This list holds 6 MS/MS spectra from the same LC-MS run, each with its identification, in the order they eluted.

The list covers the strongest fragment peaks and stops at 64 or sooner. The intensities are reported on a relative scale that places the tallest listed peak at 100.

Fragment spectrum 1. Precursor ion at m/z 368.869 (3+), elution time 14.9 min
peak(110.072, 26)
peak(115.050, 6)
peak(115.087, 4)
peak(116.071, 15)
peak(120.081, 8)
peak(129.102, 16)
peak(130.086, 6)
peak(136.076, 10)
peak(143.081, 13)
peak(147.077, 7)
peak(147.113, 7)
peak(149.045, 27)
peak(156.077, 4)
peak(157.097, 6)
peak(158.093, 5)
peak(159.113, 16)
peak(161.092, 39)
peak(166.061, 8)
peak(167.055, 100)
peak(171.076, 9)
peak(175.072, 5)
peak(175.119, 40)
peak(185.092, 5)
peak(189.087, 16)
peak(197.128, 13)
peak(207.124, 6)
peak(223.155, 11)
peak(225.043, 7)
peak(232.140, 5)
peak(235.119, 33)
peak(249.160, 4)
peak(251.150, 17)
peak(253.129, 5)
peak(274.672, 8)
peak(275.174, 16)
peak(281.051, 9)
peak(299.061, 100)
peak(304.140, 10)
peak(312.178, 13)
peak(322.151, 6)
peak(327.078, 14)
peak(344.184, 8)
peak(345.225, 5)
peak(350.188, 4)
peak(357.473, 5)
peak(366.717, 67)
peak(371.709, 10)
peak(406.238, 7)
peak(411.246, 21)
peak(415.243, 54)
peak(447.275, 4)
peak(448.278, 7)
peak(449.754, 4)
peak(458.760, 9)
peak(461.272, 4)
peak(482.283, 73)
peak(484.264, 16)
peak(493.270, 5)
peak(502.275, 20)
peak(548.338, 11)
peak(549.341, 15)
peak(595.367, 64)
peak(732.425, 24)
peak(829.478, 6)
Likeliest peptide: TSSPHLAVHR (confidence 99%)
Identified fragments:
peak(110.072, 26) <H immonium>
peak(115.050, 6) <?>
peak(115.087, 4) <?>
peak(116.071, 15) <?>
peak(120.081, 8) <?>
peak(129.102, 16) <?>
peak(130.086, 6) <?>
peak(136.076, 10) <?>
peak(143.081, 13) <?>
peak(147.077, 7) <internal-SS-CO>
peak(147.113, 7) <?>
peak(149.045, 27) <?>
peak(156.077, 4) <?>
peak(157.097, 6) <internal-SP-CO>
peak(158.093, 5) <y1-NH3>
peak(159.113, 16) <?>
peak(161.092, 39) <a2>
peak(166.061, 8) <?>
peak(167.055, 100) <?>
peak(171.076, 9) <b2-H2O>
peak(175.072, 5) <internal-SS>
peak(175.119, 40) <y1>
peak(185.092, 5) <internal-SP>
peak(189.087, 16) <b2>
peak(197.128, 13) <?>
peak(207.124, 6) <internal-PH-CO>
peak(223.155, 11) <internal-HL-CO>
peak(225.043, 7) <?>
peak(232.140, 5) <?>
peak(235.119, 33) <internal-PH>
peak(249.160, 4) <?>
peak(251.150, 17) <internal-HL>
peak(253.129, 5) <?>
peak(274.672, 8) <?>
peak(275.174, 16) <?>
peak(281.051, 9) <?>
peak(299.061, 100) <?>
peak(304.140, 10) <internal-SPH-H2O>
peak(312.178, 13) <y2>
peak(322.151, 6) <internal-SPH>
peak(327.078, 14) <?>
peak(344.184, 8) <?>
peak(345.225, 5) <?>
peak(350.188, 4) <?>
peak(357.473, 5) <?>
peak(366.717, 67) <y6++>
peak(371.709, 10) <?>
peak(406.238, 7) <?>
peak(411.246, 21) <y3>
peak(415.243, 54) <y7++>
peak(447.275, 4) <?>
peak(448.278, 7) <?>
peak(449.754, 4) <y8-H2O++>
peak(458.760, 9) <y8++>
peak(461.272, 4) <?>
peak(482.283, 73) <y4>
peak(484.264, 16) <?>
peak(493.270, 5) <y9-H2O++>
peak(502.275, 20) <y9++>
peak(548.338, 11) <?>
peak(549.341, 15) <?>
peak(595.367, 64) <y5>
peak(732.425, 24) <y6>
peak(829.478, 6) <y7>

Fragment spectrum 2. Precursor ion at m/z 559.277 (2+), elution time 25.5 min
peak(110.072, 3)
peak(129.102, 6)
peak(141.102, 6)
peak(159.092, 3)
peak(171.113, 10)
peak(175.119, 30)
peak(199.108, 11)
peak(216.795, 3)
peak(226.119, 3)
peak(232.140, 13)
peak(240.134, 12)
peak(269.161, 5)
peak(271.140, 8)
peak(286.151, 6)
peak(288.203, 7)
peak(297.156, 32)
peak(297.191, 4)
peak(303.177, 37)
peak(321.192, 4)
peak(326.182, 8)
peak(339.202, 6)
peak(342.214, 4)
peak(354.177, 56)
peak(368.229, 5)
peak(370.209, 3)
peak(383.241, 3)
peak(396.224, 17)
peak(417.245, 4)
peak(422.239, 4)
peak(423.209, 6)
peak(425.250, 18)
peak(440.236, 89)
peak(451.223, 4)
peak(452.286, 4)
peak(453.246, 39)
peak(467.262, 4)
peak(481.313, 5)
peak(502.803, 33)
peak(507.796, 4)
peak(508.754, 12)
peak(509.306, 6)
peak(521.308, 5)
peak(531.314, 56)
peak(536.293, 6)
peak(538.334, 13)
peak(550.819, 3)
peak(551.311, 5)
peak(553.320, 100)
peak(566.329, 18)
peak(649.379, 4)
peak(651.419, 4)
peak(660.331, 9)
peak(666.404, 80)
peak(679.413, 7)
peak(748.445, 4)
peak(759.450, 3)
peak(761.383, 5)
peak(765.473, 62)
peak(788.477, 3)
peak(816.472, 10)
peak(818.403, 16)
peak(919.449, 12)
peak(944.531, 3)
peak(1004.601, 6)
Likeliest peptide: TPTGTGADELR (confidence 90%)
Identified fragments:
peak(110.072, 3) <?>
peak(129.102, 6) <?>
peak(141.102, 6) <?>
peak(159.092, 3) <?>
peak(171.113, 10) <a2>
peak(175.119, 30) <y1>
peak(199.108, 11) <b2>
peak(216.795, 3) <?>
peak(226.119, 3) <?>
peak(232.140, 13) <?>
peak(240.134, 12) <?>
peak(269.161, 5) <?>
peak(271.140, 8) <?>
peak(286.151, 6) <?>
peak(288.203, 7) <y2>
peak(297.156, 32) <?>
peak(297.191, 4) <?>
peak(303.177, 37) <?>
peak(321.192, 4) <?>
peak(326.182, 8) <?>
peak(339.202, 6) <?>
peak(342.214, 4) <?>
peak(354.177, 56) <?>
peak(368.229, 5) <?>
peak(370.209, 3) <?>
peak(383.241, 3) <?>
peak(396.224, 17) <?>
peak(417.245, 4) <y3>
peak(422.239, 4) <?>
peak(423.209, 6) <?>
peak(425.250, 18) <?>
peak(440.236, 89) <?>
peak(451.223, 4) <y9-H2O++>
peak(452.286, 4) <?>
peak(453.246, 39) <?>
peak(467.262, 4) <?>
peak(481.313, 5) <?>
peak(502.803, 33) <?>
peak(507.796, 4) <?>
peak(508.754, 12) <y10++>
peak(509.306, 6) <?>
peak(521.308, 5) <?>
peak(531.314, 56) <?>
peak(536.293, 6) <?>
peak(538.334, 13) <?>
peak(550.819, 3) <?>
peak(551.311, 5) <?>
peak(553.320, 100) <?>
peak(566.329, 18) <?>
peak(649.379, 4) <?>
peak(651.419, 4) <?>
peak(660.331, 9) <y6>
peak(666.404, 80) <?>
peak(679.413, 7) <?>
peak(748.445, 4) <?>
peak(759.450, 3) <?>
peak(761.383, 5) <y7>
peak(765.473, 62) <?>
peak(788.477, 3) <?>
peak(816.472, 10) <?>
peak(818.403, 16) <y8>
peak(919.449, 12) <y9>
peak(944.531, 3) <?>
peak(1004.601, 6) <?>

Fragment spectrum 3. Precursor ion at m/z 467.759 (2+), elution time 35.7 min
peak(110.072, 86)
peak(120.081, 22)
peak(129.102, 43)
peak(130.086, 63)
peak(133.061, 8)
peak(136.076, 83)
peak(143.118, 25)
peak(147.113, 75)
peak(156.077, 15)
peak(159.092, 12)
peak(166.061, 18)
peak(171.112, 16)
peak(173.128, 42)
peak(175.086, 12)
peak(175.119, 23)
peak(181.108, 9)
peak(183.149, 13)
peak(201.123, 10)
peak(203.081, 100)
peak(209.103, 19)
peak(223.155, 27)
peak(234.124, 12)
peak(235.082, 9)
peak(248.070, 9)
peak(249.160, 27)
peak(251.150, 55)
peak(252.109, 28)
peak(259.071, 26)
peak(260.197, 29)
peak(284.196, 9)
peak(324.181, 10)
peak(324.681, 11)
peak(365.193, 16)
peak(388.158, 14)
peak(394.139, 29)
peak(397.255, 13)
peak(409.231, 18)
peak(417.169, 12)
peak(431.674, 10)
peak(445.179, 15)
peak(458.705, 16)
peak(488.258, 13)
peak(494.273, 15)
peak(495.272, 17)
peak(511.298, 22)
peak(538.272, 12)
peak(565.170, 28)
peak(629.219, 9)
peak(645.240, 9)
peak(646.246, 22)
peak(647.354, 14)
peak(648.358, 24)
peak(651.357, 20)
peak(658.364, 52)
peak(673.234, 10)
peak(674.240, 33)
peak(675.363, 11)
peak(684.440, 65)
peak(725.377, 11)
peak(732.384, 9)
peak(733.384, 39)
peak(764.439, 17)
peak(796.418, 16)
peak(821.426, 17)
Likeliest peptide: IYGIANQR (confidence 90%)
Identified fragments:
peak(110.072, 86) <?>
peak(120.081, 22) <?>
peak(129.102, 43) <?>
peak(130.086, 63) <?>
peak(133.061, 8) <?>
peak(136.076, 83) <Y immonium>
peak(143.118, 25) <?>
peak(147.113, 75) <?>
peak(156.077, 15) <?>
peak(159.092, 12) <?>
peak(166.061, 18) <?>
peak(171.112, 16) <?>
peak(173.128, 42) <?>
peak(175.086, 12) <?>
peak(175.119, 23) <y1>
peak(181.108, 9) <?>
peak(183.149, 13) <?>
peak(201.123, 10) <?>
peak(203.081, 100) <?>
peak(209.103, 19) <?>
peak(223.155, 27) <?>
peak(234.124, 12) <?>
peak(235.082, 9) <?>
peak(248.070, 9) <?>
peak(249.160, 27) <a2>
peak(251.150, 55) <?>
peak(252.109, 28) <?>
peak(259.071, 26) <?>
peak(260.197, 29) <?>
peak(284.196, 9) <?>
peak(324.181, 10) <?>
peak(324.681, 11) <?>
peak(365.193, 16) <?>
peak(388.158, 14) <?>
peak(394.139, 29) <?>
peak(397.255, 13) <?>
peak(409.231, 18) <?>
peak(417.169, 12) <?>
peak(431.674, 10) <?>
peak(445.179, 15) <?>
peak(458.705, 16) <?>
peak(488.258, 13) <y4>
peak(494.273, 15) <?>
peak(495.272, 17) <?>
peak(511.298, 22) <?>
peak(538.272, 12) <?>
peak(565.170, 28) <?>
peak(629.219, 9) <?>
peak(645.240, 9) <?>
peak(646.246, 22) <?>
peak(647.354, 14) <?>
peak(648.358, 24) <?>
peak(651.357, 20) <?>
peak(658.364, 52) <y6>
peak(673.234, 10) <?>
peak(674.240, 33) <?>
peak(675.363, 11) <?>
peak(684.440, 65) <?>
peak(725.377, 11) <?>
peak(732.384, 9) <?>
peak(733.384, 39) <?>
peak(764.439, 17) <?>
peak(796.418, 16) <?>
peak(821.426, 17) <y7>

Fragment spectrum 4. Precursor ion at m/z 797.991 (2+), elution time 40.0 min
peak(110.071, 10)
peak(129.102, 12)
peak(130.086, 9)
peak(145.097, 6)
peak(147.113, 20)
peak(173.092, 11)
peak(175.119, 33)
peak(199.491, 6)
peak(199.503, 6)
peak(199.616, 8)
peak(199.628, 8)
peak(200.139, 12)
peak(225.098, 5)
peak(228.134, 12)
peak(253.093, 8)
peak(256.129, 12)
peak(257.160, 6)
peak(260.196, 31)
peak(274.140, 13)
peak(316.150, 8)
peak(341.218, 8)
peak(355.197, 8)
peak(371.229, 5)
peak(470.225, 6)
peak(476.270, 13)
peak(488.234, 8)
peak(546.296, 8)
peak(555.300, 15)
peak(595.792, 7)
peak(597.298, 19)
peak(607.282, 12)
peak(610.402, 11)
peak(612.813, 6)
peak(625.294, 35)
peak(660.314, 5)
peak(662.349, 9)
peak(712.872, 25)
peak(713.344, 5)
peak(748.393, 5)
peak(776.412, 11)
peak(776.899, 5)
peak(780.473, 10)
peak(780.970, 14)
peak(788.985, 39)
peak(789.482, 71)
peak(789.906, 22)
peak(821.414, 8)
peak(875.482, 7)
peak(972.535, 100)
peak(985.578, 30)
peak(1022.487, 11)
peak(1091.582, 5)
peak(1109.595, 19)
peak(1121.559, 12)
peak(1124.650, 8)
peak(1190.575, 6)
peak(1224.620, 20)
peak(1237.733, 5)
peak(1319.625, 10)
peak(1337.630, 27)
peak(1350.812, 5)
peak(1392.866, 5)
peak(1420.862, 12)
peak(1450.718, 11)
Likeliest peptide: QVLIRPSSK(gg)VVVR (confidence 90%)
Identified fragments:
peak(110.071, 10) <?>
peak(129.102, 12) <?>
peak(130.086, 9) <?>
peak(145.097, 6) <?>
peak(147.113, 20) <?>
peak(173.092, 11) <?>
peak(175.119, 33) <y1>
peak(199.491, 6) <?>
peak(199.503, 6) <?>
peak(199.616, 8) <?>
peak(199.628, 8) <?>
peak(200.139, 12) <a2>
peak(225.098, 5) <?>
peak(228.134, 12) <b2>
peak(253.093, 8) <?>
peak(256.129, 12) <?>
peak(257.160, 6) <y2-NH3>
peak(260.196, 31) <?>
peak(274.140, 13) <?>
peak(316.150, 8) <?>
peak(341.218, 8) <b3>
peak(355.197, 8) <?>
peak(371.229, 5) <?>
peak(470.225, 6) <?>
peak(476.270, 13) <?>
peak(488.234, 8) <?>
peak(546.296, 8) <?>
peak(555.300, 15) <?>
peak(595.792, 7) <?>
peak(597.298, 19) <?>
peak(607.282, 12) <?>
peak(610.402, 11) <b5>
peak(612.813, 6) <?>
peak(625.294, 35) <?>
peak(660.314, 5) <?>
peak(662.349, 9) <?>
peak(712.872, 25) <?>
peak(713.344, 5) <?>
peak(748.393, 5) <?>
peak(776.412, 11) <?>
peak(776.899, 5) <?>
peak(780.473, 10) <?>
peak(780.970, 14) <?>
peak(788.985, 39) <precursor-H2O++>
peak(789.482, 71) <precursor-NH3++>
peak(789.906, 22) <?>
peak(821.414, 8) <?>
peak(875.482, 7) <?>
peak(972.535, 100) <?>
peak(985.578, 30) <y8>
peak(1022.487, 11) <?>
peak(1091.582, 5) <?>
peak(1109.595, 19) <?>
peak(1121.559, 12) <?>
peak(1124.650, 8) <y9-NH3>
peak(1190.575, 6) <?>
peak(1224.620, 20) <?>
peak(1237.733, 5) <y10-NH3>
peak(1319.625, 10) <?>
peak(1337.630, 27) <?>
peak(1350.812, 5) <y11-NH3>
peak(1392.866, 5) <a12>
peak(1420.862, 12) <b12>
peak(1450.718, 11) <?>

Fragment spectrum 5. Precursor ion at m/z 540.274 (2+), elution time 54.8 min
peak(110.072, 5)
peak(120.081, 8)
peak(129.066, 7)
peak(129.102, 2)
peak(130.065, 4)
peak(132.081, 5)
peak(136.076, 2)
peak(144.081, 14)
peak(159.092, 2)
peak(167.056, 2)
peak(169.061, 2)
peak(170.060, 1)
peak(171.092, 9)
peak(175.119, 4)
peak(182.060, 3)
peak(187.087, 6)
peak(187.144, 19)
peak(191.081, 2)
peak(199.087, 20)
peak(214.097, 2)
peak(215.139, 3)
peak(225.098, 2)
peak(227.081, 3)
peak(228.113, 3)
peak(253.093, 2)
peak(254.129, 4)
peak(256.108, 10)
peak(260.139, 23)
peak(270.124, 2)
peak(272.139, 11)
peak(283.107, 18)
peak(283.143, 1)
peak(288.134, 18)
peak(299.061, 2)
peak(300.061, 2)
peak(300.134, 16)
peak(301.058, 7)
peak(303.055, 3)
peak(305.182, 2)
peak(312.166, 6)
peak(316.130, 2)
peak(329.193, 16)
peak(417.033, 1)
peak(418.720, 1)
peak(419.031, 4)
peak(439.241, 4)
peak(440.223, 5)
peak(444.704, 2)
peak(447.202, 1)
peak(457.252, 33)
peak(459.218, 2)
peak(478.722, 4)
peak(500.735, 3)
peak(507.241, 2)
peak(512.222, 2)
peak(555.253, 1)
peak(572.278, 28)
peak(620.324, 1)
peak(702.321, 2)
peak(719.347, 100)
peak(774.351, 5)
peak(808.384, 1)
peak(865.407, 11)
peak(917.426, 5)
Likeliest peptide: TLGGMLSDASK (confidence 90%)
Identified fragments:
peak(110.072, 5) <?>
peak(120.081, 8) <?>
peak(129.066, 7) <?>
peak(129.102, 2) <y1-H2O>
peak(130.065, 4) <?>
peak(132.081, 5) <?>
peak(136.076, 2) <?>
peak(144.081, 14) <?>
peak(159.092, 2) <?>
peak(167.056, 2) <?>
peak(169.061, 2) <?>
peak(170.060, 1) <?>
peak(171.092, 9) <?>
peak(175.119, 4) <?>
peak(182.060, 3) <?>
peak(187.087, 6) <?>
peak(187.144, 19) <a2>
peak(191.081, 2) <?>
peak(199.087, 20) <?>
peak(214.097, 2) <?>
peak(215.139, 3) <b2>
peak(225.098, 2) <?>
peak(227.081, 3) <?>
peak(228.113, 3) <?>
peak(253.093, 2) <?>
peak(254.129, 4) <?>
peak(256.108, 10) <?>
peak(260.139, 23) <?>
peak(270.124, 2) <?>
peak(272.139, 11) <?>
peak(283.107, 18) <?>
peak(283.143, 1) <?>
peak(288.134, 18) <?>
peak(299.061, 2) <?>
peak(300.061, 2) <?>
peak(300.134, 16) <?>
peak(301.058, 7) <?>
peak(303.055, 3) <?>
peak(305.182, 2) <y3>
peak(312.166, 6) <?>
peak(316.130, 2) <?>
peak(329.193, 16) <?>
peak(417.033, 1) <?>
peak(418.720, 1) <?>
peak(419.031, 4) <?>
peak(439.241, 4) <?>
peak(440.223, 5) <?>
peak(444.704, 2) <?>
peak(447.202, 1) <?>
peak(457.252, 33) <?>
peak(459.218, 2) <?>
peak(478.722, 4) <?>
peak(500.735, 3) <?>
peak(507.241, 2) <y5>
peak(512.222, 2) <?>
peak(555.253, 1) <?>
peak(572.278, 28) <?>
peak(620.324, 1) <y6>
peak(702.321, 2) <?>
peak(719.347, 100) <?>
peak(774.351, 5) <?>
peak(808.384, 1) <y8>
peak(865.407, 11) <y9>
peak(917.426, 5) <?>

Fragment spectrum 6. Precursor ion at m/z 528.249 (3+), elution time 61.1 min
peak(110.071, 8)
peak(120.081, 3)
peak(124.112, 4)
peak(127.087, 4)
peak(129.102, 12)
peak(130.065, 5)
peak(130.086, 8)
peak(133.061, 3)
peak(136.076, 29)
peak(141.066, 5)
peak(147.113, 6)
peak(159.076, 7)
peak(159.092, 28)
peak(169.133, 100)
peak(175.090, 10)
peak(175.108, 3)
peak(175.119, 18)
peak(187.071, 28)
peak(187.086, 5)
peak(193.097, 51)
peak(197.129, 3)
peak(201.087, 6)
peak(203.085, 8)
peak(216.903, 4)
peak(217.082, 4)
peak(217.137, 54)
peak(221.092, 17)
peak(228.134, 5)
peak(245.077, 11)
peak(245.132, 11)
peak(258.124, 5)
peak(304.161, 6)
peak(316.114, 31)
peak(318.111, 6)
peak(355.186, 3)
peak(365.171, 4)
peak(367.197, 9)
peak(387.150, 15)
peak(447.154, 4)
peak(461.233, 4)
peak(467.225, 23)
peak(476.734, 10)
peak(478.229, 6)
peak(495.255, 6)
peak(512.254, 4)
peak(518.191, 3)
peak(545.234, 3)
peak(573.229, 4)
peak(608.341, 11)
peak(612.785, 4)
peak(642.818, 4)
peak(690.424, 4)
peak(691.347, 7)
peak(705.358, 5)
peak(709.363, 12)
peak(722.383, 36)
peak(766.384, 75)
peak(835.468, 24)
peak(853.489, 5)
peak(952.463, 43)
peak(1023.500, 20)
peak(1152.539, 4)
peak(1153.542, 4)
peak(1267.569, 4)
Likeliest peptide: LMADEAWGK(gg)YER (confidence 99%)
Identified fragments:
peak(110.071, 8) <?>
peak(120.081, 3) <?>
peak(124.112, 4) <?>
peak(127.087, 4) <?>
peak(129.102, 12) <?>
peak(130.065, 5) <?>
peak(130.086, 8) <?>
peak(133.061, 3) <?>
peak(136.076, 29) <Y immonium>
peak(141.066, 5) <?>
peak(147.113, 6) <?>
peak(159.076, 7) <internal-AD-CO>
peak(159.092, 28) <W immonium>
peak(169.133, 100) <?>
peak(175.090, 10) <internal-MA-CO>
peak(175.108, 3) <?>
peak(175.119, 18) <y1>
peak(187.071, 28) <internal-AD>
peak(187.086, 5) <?>
peak(193.097, 51) <?>
peak(197.129, 3) <?>
peak(201.087, 6) <internal-EA>
peak(203.085, 8) <internal-MA>
peak(216.903, 4) <?>
peak(217.082, 4) <internal-DE-CO>
peak(217.137, 54) <a2>
peak(221.092, 17) <?>
peak(228.134, 5) <?>
peak(245.077, 11) <internal-DE>
peak(245.132, 11) <b2>
peak(258.124, 5) <internal-AW>
peak(304.161, 6) <y2>
peak(316.114, 31) <internal-ADE>
peak(318.111, 6) <internal-MAD>
peak(355.186, 3) <y4++>
peak(365.171, 4) <?>
peak(367.197, 9) <?>
peak(387.150, 15) <internal-ADEA>
peak(447.154, 4) <internal-MADE>
peak(461.233, 4) <?>
peak(467.225, 23) <y3>
peak(476.734, 10) <y6++>
peak(478.229, 6) <?>
peak(495.255, 6) <?>
peak(512.254, 4) <y7++>
peak(518.191, 3) <?>
peak(545.234, 3) <?>
peak(573.229, 4) <?>
peak(608.341, 11) <?>
peak(612.785, 4) <?>
peak(642.818, 4) <?>
peak(690.424, 4) <?>
peak(691.347, 7) <y4-H2O>
peak(705.358, 5) <?>
peak(709.363, 12) <y4>
peak(722.383, 36) <?>
peak(766.384, 75) <y5>
peak(835.468, 24) <?>
peak(853.489, 5) <?>
peak(952.463, 43) <y6>
peak(1023.500, 20) <y7>
peak(1152.539, 4) <y8>
peak(1153.542, 4) <y8 iso1>
peak(1267.569, 4) <y9>
Apparently also in the isolation window: GYINLQGYK (2+, m/z 528.28): 147.113 [y1], 221.092 [b2], 367.197 [y3], 495.255 [y4], 608.341 [y5], 722.383 [y6], 835.468 [y7]

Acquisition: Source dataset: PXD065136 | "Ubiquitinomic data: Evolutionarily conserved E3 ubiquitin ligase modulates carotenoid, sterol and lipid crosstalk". The sample under study is from Phaffia rhodozyma. The sample: strain: CBS 6938; genotype: wild type; material: cells; time: 12 h culture; extract: K-ε-GG ubiquitin remnant peptide enrichment. Digestion: trypsin. How were the spectra acquired? On Q Exactive HF-X, using HCD.